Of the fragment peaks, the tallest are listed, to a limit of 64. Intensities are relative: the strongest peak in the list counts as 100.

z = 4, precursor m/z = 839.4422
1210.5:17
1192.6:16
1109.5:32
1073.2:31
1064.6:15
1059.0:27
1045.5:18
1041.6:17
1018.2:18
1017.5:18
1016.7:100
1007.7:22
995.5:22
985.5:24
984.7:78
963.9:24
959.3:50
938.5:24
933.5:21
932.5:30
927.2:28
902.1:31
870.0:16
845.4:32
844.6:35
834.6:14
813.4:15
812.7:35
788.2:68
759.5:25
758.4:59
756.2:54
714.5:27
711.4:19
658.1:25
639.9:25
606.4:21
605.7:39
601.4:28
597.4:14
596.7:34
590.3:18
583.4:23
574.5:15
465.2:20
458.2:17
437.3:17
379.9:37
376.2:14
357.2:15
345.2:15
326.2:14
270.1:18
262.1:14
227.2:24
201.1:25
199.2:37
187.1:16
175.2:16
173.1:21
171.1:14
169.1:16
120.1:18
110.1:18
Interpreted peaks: {"y1": 175.2, "y2": 262.1, "y4": 458.2, "y7": 813.4, "y18++": 963.9, "imm(H)": 110.1, "imm(F)": 120.1}
Interpretation: VNPIDFENSEGNLGLSNAVLHHLANKLPVSR, possible, 60%
Observed mass: 3353.740 Da

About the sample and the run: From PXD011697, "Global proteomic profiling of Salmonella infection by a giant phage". Sample species: Salmonella phage SPN3US. Sample details: material: cells; medium: M9CA medium with glucose. The digest was prepared with trypsin. MS used: Orbitrap Fusion Lumos. MS2 resolution: low (0.5 m/z tolerance).